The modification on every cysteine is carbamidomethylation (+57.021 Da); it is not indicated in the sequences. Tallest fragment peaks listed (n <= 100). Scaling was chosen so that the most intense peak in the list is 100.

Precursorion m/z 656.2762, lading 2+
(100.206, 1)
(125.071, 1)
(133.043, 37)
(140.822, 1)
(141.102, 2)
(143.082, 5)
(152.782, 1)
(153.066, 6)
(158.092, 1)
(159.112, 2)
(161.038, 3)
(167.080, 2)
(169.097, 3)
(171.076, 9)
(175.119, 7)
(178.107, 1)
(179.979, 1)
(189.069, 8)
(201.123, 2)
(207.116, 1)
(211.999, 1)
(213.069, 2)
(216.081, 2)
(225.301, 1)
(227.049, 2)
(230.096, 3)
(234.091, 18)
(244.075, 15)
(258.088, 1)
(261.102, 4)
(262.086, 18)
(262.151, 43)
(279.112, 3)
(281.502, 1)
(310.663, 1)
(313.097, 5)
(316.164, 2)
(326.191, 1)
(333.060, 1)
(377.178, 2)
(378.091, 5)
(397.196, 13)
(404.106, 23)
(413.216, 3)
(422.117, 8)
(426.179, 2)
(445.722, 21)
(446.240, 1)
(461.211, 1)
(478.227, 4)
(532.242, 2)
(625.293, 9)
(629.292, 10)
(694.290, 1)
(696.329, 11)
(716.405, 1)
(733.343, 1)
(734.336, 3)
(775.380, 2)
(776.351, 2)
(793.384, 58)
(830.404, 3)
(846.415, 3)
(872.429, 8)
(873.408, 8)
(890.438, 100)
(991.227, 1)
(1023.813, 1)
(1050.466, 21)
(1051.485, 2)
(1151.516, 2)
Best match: CTCPPAFTDSR
Chance of being right: 0.99
Modified residues: only the fixed ones | Elemental formula: C53H82N16O19S2 | Calculated mass: 1310.5384 Da | Precursor error: -0.4 ppm | Intensity explained: 82% | Cleavages seen: 10 of 10 | Measured neutral mass: 1310.538 Da
Peak labels:
- y1, 175.119
- y2, 262.151
- y3, 377.178
- y4, 478.227
- y5, 625.293
- y6, 696.329
- y7, 793.384
- y7 2+, 397.196
- y8, 890.438
- y8 2+, 445.722
- y9, 1050.466
- y10, 1151.516
- b2, 262.086
- b3, 422.117
- y1-NH3, 158.092
- y7-H2O, 775.380
- y7-NH3, 776.351
- y8-H2O, 872.429
- y8-NH3, 873.408
- b2-H2O, 244.075
- b3-H2O, 404.106
- a1, 133.043
- a2, 234.091
- PA-CO internal, 141.102
- PA internal, 169.097
- PAF internal, 316.164
- PPAF internal, 413.216
- CPPA internal, 426.179
- PAFTD internal, 532.242
- PPAFTD internal, 629.292

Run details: The sample derives from Homo sapiens. Fragmentation mode: HCD.